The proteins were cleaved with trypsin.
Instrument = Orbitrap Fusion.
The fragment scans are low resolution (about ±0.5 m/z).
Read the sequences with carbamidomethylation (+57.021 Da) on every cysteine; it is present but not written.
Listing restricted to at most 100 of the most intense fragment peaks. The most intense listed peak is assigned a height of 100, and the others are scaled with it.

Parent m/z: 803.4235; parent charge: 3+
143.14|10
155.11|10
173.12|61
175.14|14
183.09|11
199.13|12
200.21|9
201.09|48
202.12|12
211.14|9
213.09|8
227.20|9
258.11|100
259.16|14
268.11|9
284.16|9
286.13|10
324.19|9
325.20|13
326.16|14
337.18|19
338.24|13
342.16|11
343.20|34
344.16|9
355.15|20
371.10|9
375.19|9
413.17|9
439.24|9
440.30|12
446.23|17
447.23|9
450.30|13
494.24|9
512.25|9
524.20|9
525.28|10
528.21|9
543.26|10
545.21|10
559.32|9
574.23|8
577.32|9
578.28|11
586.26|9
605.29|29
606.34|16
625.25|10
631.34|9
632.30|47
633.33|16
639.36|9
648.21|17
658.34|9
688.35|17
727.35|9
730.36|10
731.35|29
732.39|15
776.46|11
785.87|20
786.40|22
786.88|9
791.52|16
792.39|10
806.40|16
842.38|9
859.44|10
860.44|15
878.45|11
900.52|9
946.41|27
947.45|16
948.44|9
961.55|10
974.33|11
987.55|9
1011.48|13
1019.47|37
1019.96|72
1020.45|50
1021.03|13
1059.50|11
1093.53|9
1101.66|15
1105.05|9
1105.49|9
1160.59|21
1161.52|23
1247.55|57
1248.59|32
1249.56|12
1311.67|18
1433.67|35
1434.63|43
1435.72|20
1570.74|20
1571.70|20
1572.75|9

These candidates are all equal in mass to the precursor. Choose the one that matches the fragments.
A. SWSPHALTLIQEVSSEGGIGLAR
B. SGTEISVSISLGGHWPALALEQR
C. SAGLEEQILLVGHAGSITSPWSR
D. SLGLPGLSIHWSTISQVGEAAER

D, that is, SLGLPGLSIHWSTISQVGEAAER. Matching b and y ions: 7 for A, 6 for B, 4 for C and 22 for D.

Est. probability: 99%
Annotated peaks: 173.12 is a2, 175.14 is y1, 183.09 is b2-H2O, 201.09 is b2, 258.11 is b3, 286.13 is y2-H2O, 343.20 is a4, 375.19 is y3, 440.30 is a5, 446.23 is y4, 525.28 is b6, 632.30 is y6, 633.33 is y6+i, 731.35 is y7, 732.39 is y7+i, 785.87 is y14^2, 842.38 is y15^2 or y8-NH3, 859.44 is y8, 946.41 is y9, 947.45 is y9+i, 1019.96 is y19^2, 1059.50 is y10, 1105.05 is y21^2, 1160.59 is y11, 1161.52 is b11 or y22^2, 1247.55 is y12, 1248.59 is y12+i, 1433.67 is y13, 1570.74 is y14, 1571.70 is y14+i